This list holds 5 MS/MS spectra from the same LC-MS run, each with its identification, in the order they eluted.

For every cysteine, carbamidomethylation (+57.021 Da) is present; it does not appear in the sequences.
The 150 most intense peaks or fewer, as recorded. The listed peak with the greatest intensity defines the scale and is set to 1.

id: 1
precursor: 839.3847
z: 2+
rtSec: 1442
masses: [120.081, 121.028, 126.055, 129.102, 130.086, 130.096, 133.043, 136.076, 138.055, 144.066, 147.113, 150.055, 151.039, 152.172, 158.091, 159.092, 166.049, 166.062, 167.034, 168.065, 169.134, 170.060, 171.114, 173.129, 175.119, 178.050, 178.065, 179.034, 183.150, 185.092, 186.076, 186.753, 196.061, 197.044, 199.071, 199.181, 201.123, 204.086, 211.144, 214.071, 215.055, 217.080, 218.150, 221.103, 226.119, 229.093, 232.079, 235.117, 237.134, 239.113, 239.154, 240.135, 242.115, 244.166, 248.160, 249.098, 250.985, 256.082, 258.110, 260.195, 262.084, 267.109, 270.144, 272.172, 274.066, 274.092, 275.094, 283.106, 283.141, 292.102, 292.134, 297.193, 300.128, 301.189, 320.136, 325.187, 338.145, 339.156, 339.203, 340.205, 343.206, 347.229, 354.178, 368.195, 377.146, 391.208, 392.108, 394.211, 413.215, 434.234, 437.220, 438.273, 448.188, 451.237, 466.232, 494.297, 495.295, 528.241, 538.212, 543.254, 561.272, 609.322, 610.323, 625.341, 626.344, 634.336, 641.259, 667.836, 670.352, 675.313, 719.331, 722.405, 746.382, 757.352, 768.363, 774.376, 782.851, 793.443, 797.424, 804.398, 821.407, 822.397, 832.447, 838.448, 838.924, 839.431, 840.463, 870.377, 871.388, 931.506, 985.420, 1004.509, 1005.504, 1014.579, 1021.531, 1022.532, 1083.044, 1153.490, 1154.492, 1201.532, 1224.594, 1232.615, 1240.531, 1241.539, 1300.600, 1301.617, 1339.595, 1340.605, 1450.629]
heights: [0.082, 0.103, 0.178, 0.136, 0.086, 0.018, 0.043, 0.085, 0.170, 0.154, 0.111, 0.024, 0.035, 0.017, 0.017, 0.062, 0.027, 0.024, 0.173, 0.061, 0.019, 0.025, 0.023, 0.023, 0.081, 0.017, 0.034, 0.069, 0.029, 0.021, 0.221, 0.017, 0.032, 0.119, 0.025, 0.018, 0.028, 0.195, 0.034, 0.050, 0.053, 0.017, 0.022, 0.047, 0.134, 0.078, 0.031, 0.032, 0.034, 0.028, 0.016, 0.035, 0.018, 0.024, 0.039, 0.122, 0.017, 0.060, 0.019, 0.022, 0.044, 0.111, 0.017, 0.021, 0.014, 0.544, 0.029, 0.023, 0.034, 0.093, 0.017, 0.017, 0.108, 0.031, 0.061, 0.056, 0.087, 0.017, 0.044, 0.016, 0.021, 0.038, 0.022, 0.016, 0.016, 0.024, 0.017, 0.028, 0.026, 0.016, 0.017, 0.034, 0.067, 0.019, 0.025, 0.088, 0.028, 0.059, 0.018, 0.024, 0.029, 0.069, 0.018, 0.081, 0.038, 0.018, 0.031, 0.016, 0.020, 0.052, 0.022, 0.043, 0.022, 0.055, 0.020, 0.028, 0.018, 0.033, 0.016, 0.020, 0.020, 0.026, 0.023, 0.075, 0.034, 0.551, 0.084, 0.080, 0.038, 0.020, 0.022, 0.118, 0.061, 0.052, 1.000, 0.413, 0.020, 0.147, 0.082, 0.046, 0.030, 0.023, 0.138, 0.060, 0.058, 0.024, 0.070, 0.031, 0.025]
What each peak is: 120.081 imm. F, 129.102 y1-H2O, 130.086 y1-NH3, 138.055 oxonium HexNAc fragment, 144.066 oxonium HexNAc fragment, 147.113 y1, 168.065 oxonium HexNAc-2H2O, 173.129 int(VT-CO), 186.076 oxonium HexNAc-H2O, 201.123 int(VT), 204.086 oxonium HexNAc, 229.093 b2, 248.160 y2, 274.092 oxonium NeuAc-H2O, 275.094 oxonium NeuAc-H2O+i, 283.106 b3-NH3, 292.102 oxonium NeuAc, 300.128 b3, 347.229 y3, 413.215 b4, 494.297 y4, 495.295 y4+i, 528.241 b5, 609.322 y5, 610.323 y5+i, 675.313 b6, 722.405 y6, 746.382 a7, 757.352 b7-NH3, 774.376 b7, 793.443 y7, 1021.531 Y0, 1022.532 Y0+i
Top candidate: NNALDFVT[Glycan:O-HexNAc1Hex1NeuAc1]K (high)
Elemental formula: C70H112N14O33; Share of listed intensity explained: 44%; Observed mass: 1676.755 Da

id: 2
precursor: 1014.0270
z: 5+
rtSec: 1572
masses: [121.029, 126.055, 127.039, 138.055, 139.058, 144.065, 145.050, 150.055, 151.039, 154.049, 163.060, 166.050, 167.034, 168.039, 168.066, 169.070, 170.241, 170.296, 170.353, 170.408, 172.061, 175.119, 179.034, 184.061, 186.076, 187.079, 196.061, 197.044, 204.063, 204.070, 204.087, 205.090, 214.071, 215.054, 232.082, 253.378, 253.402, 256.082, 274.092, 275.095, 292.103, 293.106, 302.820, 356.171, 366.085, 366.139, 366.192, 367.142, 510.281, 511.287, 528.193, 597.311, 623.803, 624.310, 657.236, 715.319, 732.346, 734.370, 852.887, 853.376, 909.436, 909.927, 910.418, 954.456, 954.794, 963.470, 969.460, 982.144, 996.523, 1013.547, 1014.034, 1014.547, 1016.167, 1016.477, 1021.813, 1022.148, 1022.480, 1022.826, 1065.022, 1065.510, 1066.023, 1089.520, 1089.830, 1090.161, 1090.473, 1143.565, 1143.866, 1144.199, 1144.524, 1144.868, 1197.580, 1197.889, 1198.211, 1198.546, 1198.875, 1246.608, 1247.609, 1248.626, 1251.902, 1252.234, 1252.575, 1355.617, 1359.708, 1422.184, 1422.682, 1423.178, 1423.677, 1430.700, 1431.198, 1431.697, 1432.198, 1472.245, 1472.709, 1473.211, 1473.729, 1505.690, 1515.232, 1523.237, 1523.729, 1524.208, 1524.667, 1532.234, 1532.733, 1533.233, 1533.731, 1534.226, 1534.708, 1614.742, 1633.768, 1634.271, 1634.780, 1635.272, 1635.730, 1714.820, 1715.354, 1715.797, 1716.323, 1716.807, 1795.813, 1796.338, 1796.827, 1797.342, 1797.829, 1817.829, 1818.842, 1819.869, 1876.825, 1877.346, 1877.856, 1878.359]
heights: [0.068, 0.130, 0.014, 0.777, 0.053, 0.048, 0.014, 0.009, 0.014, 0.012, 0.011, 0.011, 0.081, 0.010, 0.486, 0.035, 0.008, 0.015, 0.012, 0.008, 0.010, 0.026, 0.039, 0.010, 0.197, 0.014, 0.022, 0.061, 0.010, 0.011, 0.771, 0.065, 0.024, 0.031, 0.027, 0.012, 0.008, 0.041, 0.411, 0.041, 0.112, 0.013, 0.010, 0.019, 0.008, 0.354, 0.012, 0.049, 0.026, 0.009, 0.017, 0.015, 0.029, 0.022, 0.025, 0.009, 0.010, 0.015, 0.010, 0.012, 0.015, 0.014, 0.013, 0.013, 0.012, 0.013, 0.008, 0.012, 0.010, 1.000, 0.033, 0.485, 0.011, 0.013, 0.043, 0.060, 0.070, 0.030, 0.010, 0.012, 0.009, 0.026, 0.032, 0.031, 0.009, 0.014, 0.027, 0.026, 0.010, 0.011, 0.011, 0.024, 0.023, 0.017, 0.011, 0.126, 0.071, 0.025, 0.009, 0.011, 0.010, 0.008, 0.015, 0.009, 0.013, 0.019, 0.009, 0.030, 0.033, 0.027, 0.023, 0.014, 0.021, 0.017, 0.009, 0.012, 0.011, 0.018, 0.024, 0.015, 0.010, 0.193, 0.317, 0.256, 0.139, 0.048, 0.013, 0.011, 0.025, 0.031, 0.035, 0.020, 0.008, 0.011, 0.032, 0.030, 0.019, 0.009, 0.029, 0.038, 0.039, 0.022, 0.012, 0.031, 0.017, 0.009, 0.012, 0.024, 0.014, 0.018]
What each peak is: 138.055 oxonium HexNAc fragment, 139.058 oxonium HexNAc fragment+i, 144.065 oxonium HexNAc fragment, 168.066 oxonium HexNAc-2H2O, 169.070 oxonium HexNAc-2H2O+i, 175.119 y1, 186.076 oxonium HexNAc-H2O, 187.079 oxonium HexNAc-H2O+i, 204.087 oxonium HexNAc, 205.090 oxonium HexNAc+i, 274.092 oxonium NeuAc-H2O, 275.095 oxonium NeuAc-H2O+i, 292.103 oxonium NeuAc, 293.106 oxonium NeuAc+i, 356.171 b3, 366.139 oxonium HexHexNAc, 367.142 oxonium HexHexNAc+i, 510.281 y4, 511.287 y4+i, 528.193 oxonium Hex2HexNAc, 597.311 y5, 623.803 y10(2+), 624.310 y10(2+)+i, 657.236 oxonium HexHexNAcNeuAc, 715.319 b6-NH3, 732.346 b6, 734.370 y6, 909.436 y15(2+), 963.470 y8, 969.460 y16-NH3(2+), 1021.813 Y1(3+), 1022.148 Y1(3+)+i, 1022.480 Y1(3+)+2i, 1065.022 y18(2+), 1089.520 Y2(3+), 1246.608 y10, 1247.609 y10+i, 1359.708 y11, 1430.700 Y0(2+), 1431.198 Y0(2+)+i, 1431.697 Y0(2+)+2i, 1432.198 Y0(2+)+3i, 1532.234 Y1(2+), 1532.733 Y1(2+)+i, 1533.233 Y1(2+)+2i, 1533.731 Y1(2+)+3i, 1633.768 Y2(2+), 1634.271 Y2(2+)+i, 1634.780 Y2(2+)+2i, 1635.272 Y2(2+)+3i, 1795.813 Y4(2+), 1876.825 Y5(2+)
Top candidate: AFHYN[Glycan:HexNAc4Hex5NeuAc2]VSSHGCQLLPWTQHSPHTR isolated at M+1 (high)
Elemental formula: C211H318N46O96S; Share of listed intensity explained: 61%; Observed mass: 5065.099 Da (M+1 peak)

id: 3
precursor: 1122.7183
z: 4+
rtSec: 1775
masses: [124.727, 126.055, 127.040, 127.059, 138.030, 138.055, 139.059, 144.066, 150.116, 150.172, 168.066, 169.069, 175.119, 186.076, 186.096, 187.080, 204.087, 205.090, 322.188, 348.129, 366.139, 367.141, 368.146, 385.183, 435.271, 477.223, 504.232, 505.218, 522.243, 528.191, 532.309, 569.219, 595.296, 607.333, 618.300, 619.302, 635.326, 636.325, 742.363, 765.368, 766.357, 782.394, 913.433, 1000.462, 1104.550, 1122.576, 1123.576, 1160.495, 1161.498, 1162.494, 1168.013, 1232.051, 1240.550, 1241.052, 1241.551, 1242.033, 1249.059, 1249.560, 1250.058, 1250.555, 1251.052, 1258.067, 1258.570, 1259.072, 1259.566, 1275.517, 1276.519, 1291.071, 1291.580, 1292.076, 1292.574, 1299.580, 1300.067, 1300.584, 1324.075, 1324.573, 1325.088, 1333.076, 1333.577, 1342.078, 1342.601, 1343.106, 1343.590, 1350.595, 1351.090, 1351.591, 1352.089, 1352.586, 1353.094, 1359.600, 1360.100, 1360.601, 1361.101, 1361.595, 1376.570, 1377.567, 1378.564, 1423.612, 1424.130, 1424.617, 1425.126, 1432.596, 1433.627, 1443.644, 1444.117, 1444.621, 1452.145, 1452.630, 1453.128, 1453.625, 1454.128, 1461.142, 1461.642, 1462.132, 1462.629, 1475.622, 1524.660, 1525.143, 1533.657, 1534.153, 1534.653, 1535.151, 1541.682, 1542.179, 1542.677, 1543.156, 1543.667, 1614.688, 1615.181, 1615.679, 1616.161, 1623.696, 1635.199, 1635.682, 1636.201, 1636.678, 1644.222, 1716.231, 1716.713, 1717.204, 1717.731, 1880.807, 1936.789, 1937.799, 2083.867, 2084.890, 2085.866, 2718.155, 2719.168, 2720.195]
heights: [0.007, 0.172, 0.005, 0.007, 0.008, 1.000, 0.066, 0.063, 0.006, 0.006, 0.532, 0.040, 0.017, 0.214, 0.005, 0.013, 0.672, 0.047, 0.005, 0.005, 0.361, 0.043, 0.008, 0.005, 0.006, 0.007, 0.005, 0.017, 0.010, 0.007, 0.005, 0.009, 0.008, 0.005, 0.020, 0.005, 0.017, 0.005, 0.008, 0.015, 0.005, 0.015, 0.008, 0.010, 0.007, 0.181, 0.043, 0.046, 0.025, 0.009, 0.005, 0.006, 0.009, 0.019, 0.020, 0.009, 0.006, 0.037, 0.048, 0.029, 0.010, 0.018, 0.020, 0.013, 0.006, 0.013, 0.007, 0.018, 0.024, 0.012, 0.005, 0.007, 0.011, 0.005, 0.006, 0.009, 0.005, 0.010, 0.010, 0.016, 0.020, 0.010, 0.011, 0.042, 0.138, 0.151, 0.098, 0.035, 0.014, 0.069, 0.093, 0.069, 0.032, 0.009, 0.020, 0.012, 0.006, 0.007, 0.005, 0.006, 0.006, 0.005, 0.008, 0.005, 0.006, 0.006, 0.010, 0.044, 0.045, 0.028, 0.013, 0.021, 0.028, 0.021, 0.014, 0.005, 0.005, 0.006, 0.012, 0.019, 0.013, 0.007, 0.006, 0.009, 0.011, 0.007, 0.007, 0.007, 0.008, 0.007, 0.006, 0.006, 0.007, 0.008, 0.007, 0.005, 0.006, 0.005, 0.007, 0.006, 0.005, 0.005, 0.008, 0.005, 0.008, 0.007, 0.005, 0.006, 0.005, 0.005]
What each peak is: 138.055 oxonium HexNAc fragment, 139.059 oxonium HexNAc fragment+i, 144.066 oxonium HexNAc fragment, 168.066 oxonium HexNAc-2H2O, 169.069 oxonium HexNAc-2H2O+i, 175.119 y1, 186.076 oxonium HexNAc-H2O, 187.080 oxonium HexNAc-H2O+i, 204.087 oxonium HexNAc, 205.090 oxonium HexNAc+i, 366.139 oxonium HexHexNAc, 367.141 oxonium HexHexNAc+i, 368.146 oxonium HexHexNAc+2i, 505.218 b4-NH3, 522.243 b4, 607.333 a5, 618.300 b5-NH3, 619.302 b5-NH3+i, 635.326 b5, 636.325 b5+i, 765.368 b6-NH3, 782.394 b6, 1160.495 y9, 1161.498 y9+i, 1162.494 y9+2i, 1258.067 Y0(2+), 1258.570 Y0(2+)+i, 1259.072 Y0(2+)+2i, 1259.566 Y0(2+)+3i, 1275.517 y10, 1276.519 y10+i, 1359.600 Y1(2+), 1360.100 Y1(2+)+i, 1360.601 Y1(2+)+2i, 1361.101 Y1(2+)+3i, 1376.570 y11, 1377.567 y11+i, 1378.564 y11+2i, 1461.142 Y2(2+), 1461.642 Y2(2+)+i, 1462.132 Y2(2+)+2i, 1462.629 Y2(2+)+3i
Top candidate: QQQHLFGSNVTDCSGNFCLFR carrying about 1972 Da of N-glycan of unsettled composition, taking the precursor as the M+1 isotope peak (high)
Observed mass: 4486.844 Da

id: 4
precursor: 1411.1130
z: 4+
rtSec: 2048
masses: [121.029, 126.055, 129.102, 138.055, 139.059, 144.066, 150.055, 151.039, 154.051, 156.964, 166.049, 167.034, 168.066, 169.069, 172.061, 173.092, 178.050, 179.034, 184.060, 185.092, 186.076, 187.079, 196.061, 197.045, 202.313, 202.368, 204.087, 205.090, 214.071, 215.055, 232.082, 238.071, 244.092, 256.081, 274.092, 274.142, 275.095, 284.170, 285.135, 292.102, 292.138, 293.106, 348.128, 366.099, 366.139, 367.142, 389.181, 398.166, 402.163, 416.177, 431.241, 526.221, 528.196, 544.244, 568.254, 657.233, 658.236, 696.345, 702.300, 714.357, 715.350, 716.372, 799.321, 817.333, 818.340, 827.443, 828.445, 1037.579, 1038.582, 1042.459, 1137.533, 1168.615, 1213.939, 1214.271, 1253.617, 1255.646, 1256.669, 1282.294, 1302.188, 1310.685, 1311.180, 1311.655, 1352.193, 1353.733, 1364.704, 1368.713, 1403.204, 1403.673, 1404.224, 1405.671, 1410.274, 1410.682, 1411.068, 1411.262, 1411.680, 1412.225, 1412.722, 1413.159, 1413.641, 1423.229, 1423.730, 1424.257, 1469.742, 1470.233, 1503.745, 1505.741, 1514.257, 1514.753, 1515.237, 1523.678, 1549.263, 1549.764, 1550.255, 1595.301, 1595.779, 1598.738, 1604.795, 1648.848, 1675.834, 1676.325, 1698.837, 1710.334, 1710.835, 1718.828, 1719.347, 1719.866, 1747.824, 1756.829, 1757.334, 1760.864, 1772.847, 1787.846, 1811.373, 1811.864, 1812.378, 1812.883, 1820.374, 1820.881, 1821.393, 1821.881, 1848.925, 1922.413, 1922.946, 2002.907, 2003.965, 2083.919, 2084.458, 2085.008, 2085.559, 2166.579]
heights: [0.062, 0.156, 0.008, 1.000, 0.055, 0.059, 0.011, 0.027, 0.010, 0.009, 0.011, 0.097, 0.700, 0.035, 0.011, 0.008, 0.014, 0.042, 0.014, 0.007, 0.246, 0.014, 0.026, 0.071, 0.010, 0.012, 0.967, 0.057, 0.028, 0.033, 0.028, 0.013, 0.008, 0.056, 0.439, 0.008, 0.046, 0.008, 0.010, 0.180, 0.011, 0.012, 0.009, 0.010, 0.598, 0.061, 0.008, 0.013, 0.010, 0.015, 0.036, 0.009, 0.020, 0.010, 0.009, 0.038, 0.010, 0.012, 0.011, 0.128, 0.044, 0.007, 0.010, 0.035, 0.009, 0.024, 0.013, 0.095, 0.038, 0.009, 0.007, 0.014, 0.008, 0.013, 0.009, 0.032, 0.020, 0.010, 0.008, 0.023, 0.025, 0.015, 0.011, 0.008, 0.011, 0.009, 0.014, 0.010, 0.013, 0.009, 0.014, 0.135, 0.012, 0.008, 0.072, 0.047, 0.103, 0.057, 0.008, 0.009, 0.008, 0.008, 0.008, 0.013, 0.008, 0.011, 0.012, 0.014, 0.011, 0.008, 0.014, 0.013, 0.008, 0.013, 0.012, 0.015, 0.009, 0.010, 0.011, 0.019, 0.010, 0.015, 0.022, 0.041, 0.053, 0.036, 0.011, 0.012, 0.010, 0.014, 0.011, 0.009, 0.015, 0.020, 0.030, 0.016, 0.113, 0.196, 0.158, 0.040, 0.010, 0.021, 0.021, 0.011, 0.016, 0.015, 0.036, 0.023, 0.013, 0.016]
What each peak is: 129.102 y1-H2O, 138.055 oxonium HexNAc fragment, 139.059 oxonium HexNAc fragment+i, 144.066 oxonium HexNAc fragment, 168.066 oxonium HexNAc-2H2O, 169.069 oxonium HexNAc-2H2O+i, 173.092 int(TA), 186.076 oxonium HexNAc-H2O, 187.079 oxonium HexNAc-H2O+i, 204.087 oxonium HexNAc, 205.090 oxonium HexNAc+i, 274.092 oxonium NeuAc-H2O, 275.095 oxonium NeuAc-H2O+i, 285.135 int(FH), 292.102 oxonium NeuAc, 293.106 oxonium NeuAc+i, 366.139 oxonium HexHexNAc, 367.142 oxonium HexHexNAc+i, 398.166 b5-H2O, 402.163 int(QSAD), 416.177 b5, 431.241 y3, 528.196 oxonium Hex2HexNAc, 568.254 int(PADFH), 657.233 oxonium HexHexNAcNeuAc, 658.236 oxonium HexHexNAcNeuAc+i, 696.345 y6-H2O, 702.300 b8, 714.357 y6, 799.321 b9-H2O, 817.333 b9, 818.340 b9+i, 827.443 y7, 828.445 y7+i, 1037.579 y9, 1038.582 y9+i, 1168.615 y10, 1255.646 y11, 1310.685 y22(2+), 1311.180 y22(2+)+i, 1718.828 Y0(2+), 1820.374 Y1(2+), 1820.881 Y1(2+)+i, 1821.393 Y1(2+)+2i, 1821.881 Y1(2+)+3i
Top candidate: GGETAQSADPQWEQLNNKN[Glycan:HexNAc4Hex5NeuAc2]LSMPLLPADFHK (high)
Elemental formula: C234H366N48O110S; Share of listed intensity explained: 72%; Observed mass: 5640.423 Da

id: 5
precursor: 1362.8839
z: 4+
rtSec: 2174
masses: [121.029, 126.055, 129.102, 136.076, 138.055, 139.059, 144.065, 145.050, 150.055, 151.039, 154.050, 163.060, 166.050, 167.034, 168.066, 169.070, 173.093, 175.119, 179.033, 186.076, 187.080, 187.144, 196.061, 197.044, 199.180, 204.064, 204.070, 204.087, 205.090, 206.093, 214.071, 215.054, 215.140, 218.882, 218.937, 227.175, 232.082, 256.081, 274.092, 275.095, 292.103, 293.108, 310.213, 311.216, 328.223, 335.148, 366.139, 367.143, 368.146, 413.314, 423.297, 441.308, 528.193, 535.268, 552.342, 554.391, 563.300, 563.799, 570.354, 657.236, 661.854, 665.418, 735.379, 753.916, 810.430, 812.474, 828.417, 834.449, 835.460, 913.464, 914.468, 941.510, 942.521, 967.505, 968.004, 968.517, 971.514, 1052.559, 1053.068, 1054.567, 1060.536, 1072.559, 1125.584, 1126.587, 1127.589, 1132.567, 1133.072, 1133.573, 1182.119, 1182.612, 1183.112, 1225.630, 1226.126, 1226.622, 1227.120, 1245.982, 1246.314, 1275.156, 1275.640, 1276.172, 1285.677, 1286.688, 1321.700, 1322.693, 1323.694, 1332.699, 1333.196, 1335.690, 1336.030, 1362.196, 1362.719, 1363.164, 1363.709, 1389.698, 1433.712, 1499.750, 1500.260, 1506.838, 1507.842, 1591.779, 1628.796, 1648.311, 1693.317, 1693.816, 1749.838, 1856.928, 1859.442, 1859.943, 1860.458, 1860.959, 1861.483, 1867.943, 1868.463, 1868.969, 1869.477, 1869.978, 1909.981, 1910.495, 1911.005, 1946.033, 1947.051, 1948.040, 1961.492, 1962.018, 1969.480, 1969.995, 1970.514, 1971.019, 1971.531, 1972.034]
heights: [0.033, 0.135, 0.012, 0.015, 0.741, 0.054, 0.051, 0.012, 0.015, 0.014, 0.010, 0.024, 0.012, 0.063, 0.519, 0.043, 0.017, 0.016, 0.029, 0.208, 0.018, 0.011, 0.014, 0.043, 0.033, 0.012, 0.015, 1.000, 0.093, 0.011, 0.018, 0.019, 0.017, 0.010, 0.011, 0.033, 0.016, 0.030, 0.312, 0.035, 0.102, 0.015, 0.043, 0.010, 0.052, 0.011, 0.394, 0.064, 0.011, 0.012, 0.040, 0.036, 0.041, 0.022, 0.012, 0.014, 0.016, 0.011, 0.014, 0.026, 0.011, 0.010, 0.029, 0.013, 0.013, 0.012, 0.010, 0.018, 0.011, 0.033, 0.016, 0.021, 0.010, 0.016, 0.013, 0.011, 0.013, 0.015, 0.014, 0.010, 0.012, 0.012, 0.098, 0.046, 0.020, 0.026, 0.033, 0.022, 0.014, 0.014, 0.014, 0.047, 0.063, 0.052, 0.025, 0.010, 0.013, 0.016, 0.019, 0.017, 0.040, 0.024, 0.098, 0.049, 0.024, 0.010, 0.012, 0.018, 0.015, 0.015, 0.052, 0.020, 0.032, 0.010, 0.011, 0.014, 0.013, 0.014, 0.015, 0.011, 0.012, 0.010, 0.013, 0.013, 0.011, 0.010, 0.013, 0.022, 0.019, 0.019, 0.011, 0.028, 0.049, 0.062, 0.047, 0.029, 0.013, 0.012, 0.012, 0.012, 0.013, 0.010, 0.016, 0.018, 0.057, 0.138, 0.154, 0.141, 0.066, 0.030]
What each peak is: 136.076 imm. Y, 138.055 oxonium HexNAc fragment, 139.059 oxonium HexNAc fragment+i, 144.065 oxonium HexNAc fragment, 168.066 oxonium HexNAc-2H2O, 169.070 oxonium HexNAc-2H2O+i, 175.119 y1, 186.076 oxonium HexNAc-H2O, 187.080 oxonium HexNAc-H2O+i, 187.144 int(IT-CO), 199.180 a2, 204.087 oxonium HexNAc, 205.090 oxonium HexNAc+i, 206.093 oxonium HexNAc+2i, 215.140 int(IT), 227.175 b2, 310.213 b3-H2O, 311.216 b3-H2O+i, 328.223 b3, 335.148 y2, 366.139 oxonium HexHexNAc, 367.143 oxonium HexHexNAc+i, 368.146 oxonium HexHexNAc+2i, 413.314 a4, 423.297 b4-H2O, 441.308 b4, 528.193 oxonium Hex2HexNAc, 535.268 y4, 554.391 b5, 563.300 y10(2+), 563.799 y10(2+)+i, 735.379 y6, 753.916 y14(2+), 812.474 b7, 834.449 y7, 941.510 b8, 942.521 b8+i, 967.505 y17(2+), 968.004 y17(2+)+i, 971.514 y8, 1052.559 y19(2+), 1053.068 y19(2+)+i, 1054.567 b9-H2O, 1072.559 b9, 1125.584 y10, 1126.587 y10+i, 1127.589 y10+2i, 1132.567 y20(2+), 1133.072 y20(2+)+i, 1133.573 y20(2+)+2i, 1182.119 y21(2+), 1182.612 y21(2+)+i, 1183.112 y21(2+)+2i, 1225.630 y22(2+), 1226.126 y22(2+)+i, 1226.622 y22(2+)+2i, 1227.120 y22(2+)+3i, 1275.156 y23(2+), 1285.677 b11, 1286.688 b11+i, 1321.700 y12, 1322.693 y12+i, 1323.694 y12+2i, 1506.838 y14, 1507.842 y14+i, 1867.943 Y0(2+), 1969.480 Y1(2+), 1969.995 Y1(2+)+i
Top candidate: IITILEEEMNVSVCGLYTYGKPVPGHVTVSICR carrying about 1712 Da of N-glycan of unsettled composition, taking the precursor as the M+2 isotope peak (high)
Observed mass: 5447.506 Da

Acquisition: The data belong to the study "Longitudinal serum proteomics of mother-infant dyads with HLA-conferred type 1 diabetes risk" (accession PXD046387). The sample analysed here came from Homo sapiens. The sample: material: cord blood serum; clinical group: HLA-conferred type 1 diabetes risk; time: birth. Digested with trypsin. Acquisition details: instrument Q Exactive HF, fragmentation HCD.